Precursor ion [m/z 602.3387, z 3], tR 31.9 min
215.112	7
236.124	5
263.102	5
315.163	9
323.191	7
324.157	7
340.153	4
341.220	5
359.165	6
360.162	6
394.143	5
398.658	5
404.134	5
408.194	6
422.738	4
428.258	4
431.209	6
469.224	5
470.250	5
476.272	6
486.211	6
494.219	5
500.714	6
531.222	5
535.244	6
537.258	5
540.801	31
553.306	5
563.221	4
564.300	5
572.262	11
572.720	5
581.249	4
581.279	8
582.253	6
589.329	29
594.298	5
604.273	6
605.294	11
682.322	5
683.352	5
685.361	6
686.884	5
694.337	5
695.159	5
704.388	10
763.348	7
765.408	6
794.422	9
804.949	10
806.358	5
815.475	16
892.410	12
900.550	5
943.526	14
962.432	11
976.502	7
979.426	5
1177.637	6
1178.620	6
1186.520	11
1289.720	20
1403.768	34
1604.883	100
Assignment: TVSINIPHQLGAAEAKR
ID confidence: 0.90
Mods: none
Theoretical neutral mass: 1803.9955 Da
Mass error: -0.7 ppm
Matched intensity: 38%
Cleavages seen: 6 of 16
Protein match: Polyhydroxyalkanoic acid system protein (CCNA_03213, A0A0H3CCJ7)
Species: Caulobacter vibrioides
Order not fixed by the main ion series: T1-V2, S3-I6, L10-G11, A12-R17
Ions assigned: 323.19 y6 2+ | 341.22 INI internal | 422.74 b8-H2O 2+ | 540.80 y10 2+ | 589.33 y11 2+ | 685.36 y7-NH3 | 794.42 y15-NH3 2+ | 815.48 y8 | 943.53 y9 | 1177.64 y11 | 1604.88 y15

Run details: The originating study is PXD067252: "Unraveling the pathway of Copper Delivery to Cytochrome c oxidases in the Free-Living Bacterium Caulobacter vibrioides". The sample was taken from Caulobacter vibrioides NA1000. Proteolysis was carried out with trypsin. Which instrument? timsTOF Pro.